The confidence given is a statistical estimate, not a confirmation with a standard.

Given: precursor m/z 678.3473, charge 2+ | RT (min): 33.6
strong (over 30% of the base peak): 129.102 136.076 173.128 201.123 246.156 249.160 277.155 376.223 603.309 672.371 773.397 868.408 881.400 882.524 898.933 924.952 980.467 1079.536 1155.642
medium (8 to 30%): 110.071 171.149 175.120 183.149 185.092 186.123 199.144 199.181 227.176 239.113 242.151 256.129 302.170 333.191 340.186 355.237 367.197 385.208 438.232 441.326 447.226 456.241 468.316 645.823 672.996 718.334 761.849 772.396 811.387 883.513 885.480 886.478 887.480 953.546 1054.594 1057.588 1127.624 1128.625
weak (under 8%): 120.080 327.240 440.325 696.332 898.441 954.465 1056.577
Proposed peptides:
1) YLVVYDLEDAR: confident
Modifications: none; Elemental formula: C62H94N14O20; Precursor mass error: +2.3 ppm; Matched intensity: 37%; Backbone bonds with an ion: 7 of 10; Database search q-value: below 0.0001; Protein match: 4-hydroxy-3-methylbut-2-enyl diphosphate reductase (ispH, B2UM22); Residues: 199-209; Observed mass: 1354.680 Da; Order not fixed by the main ion series: Y1-L2, L7-D9
Assigned peaks:
Y immonium 136.076
y1 175.120
y2 246.156
a2 249.160
b2 277.155
b3 376.223
y5 603.309
y6 718.334
y7 881.400
y8 980.467
y9 1079.536
Probable second peptide in the scan: TVTTAPIPLEWK/2 at m/z 678.39, with b2 201.123, b3 302.170, y2 333.191, y5 672.371, y8 953.546, y9 1054.594, y10 1155.642

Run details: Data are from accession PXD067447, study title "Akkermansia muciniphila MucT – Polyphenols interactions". Species of origin: Akkermansia muciniphila ATCC BAA-835. Conditions of this sample: strain: MucT (ATCC BAA-835); material: cells; medium: basal medium; treatment: vehicle control; time: 21 h. Protein digestion was performed with trypsin. How were the spectra acquired? On Orbitrap Exploris 480, using HCD.